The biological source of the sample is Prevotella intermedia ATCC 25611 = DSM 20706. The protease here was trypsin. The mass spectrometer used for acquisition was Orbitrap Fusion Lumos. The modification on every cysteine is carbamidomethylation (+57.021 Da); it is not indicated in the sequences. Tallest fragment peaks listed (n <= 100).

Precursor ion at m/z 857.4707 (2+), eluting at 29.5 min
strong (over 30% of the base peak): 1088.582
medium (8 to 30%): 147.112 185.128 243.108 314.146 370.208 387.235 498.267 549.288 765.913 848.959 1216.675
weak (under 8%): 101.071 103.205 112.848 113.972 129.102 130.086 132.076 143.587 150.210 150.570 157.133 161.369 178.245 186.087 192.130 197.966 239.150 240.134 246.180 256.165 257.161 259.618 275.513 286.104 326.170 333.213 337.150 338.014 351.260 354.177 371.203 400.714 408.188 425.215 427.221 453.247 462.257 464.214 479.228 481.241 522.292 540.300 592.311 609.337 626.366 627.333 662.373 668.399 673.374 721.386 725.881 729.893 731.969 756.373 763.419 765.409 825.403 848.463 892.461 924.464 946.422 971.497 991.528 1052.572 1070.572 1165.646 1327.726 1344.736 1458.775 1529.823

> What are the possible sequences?
#1 ALANQKPVETISESVK - very high, 99%

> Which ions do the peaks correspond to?
101.071,imm. Q
129.102,y1-18
130.086,y1-17
147.112,y1
157.133,a2
185.128,b2
186.087,int(AN)
243.108,int(NQ)
246.180,y2
256.165,b3
257.161,int(QK)
314.146,int(ANQ)
326.170,int(PVE)
333.213,y3
370.208,b4
371.203,int(NQK)
427.221,int(PVET)
462.257,y4
481.241,b5-17
498.267,b5
540.300,int(PVETI)
549.288,y5
609.337,b6-17
626.366,b6
627.333,int(PVETIS)
662.373,y6
721.386,y13-17^2
725.881,b14-18^2
729.893,y13^2
763.419,y7
765.409,y14^2
848.463,p-18^2
848.959,p-17^2
892.461,y8
991.528,y9
1052.572,b10
1070.572,y10-18
1088.582,y10
1165.646,b11
1216.675,y11
1344.736,y12
1458.775,y13
1529.823,y14

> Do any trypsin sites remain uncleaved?
No missed cleavages.